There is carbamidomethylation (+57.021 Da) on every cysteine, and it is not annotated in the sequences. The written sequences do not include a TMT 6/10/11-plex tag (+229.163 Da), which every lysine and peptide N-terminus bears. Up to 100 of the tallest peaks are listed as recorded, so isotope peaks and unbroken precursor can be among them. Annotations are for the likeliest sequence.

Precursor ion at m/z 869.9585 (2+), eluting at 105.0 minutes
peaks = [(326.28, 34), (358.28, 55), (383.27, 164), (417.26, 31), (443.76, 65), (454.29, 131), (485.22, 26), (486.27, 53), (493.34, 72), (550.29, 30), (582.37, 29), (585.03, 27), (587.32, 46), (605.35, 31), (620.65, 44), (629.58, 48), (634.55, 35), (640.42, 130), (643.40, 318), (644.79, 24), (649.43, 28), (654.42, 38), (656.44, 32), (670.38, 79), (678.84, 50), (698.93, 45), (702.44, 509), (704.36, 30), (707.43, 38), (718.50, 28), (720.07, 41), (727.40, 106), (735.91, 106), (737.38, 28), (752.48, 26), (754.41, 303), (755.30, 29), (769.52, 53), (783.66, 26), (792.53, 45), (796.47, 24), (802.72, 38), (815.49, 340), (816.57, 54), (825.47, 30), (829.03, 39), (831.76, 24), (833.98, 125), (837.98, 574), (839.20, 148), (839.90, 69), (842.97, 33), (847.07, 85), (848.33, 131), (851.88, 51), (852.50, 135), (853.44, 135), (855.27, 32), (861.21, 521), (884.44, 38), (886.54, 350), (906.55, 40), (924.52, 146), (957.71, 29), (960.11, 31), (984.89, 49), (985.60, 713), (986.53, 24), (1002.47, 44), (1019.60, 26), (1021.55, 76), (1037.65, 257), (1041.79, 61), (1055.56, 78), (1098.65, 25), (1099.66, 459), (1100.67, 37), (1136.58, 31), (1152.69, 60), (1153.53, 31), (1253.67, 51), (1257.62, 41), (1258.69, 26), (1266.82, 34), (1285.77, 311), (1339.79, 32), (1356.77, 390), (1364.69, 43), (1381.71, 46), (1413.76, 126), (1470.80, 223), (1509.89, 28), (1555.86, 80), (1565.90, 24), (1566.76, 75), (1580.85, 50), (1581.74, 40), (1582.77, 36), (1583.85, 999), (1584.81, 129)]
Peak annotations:
y3	326.28
y4	383.27
y5	454.29
y6	640.42
y7	754.41
y8	853.44
y9	924.52
y10	1037.65
y11	1152.69
y12	1253.67
y13	1381.71
b1	358.28
b2	486.27
b3	587.32
b4	702.44
b5	815.49
b6	886.54
b7	985.60
b8	1099.66
b9	1285.77
b10	1356.77
b11	1413.76
b12	1470.80
b13	1583.85
y7-17	737.38
y9-18	906.55
y10-18	1019.60
y13-17	1364.69
b10-17	1339.79
b13-18	1565.90
b13-17	1566.76
a13	1555.86
precursor-18^2	861.21
y7 13C	755.30
b5 13C	816.57
b7 13C	986.53
b8 13C	1100.67
y11 13C	1153.53
b13 13C	1584.81
Plausible peptides:
1. QQTDIAVNWAGGLH (prob. 99%)
Error: +1.3 ppm
Share of listed intensity explained: 65%
Backbone bonds with an ion: 13 of 13
From protein: Histone deacetylase 1 (HDAC1, Q13547)
Protein positions: 127-140
Measured neutral mass: 1737.902 Da
Order not fixed by the main ion series: none

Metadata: Taxon: Homo sapiens. Sample details: run type: fraction series; strain: Jurkat; material: cells; health: T-cell acute lymphoblastic leukemia cell line; time: 4 hours; tmt channels: vehicle (DMSO) x3, ALV1 1 µM, ALV2 1 µM; fraction: 8. The protein sample was treated with trypsin for digestion. MS/MS on Orbitrap Fusion Lumos, fragmentation by CID. The fragment scans are low resolution (about ±0.5 m/z).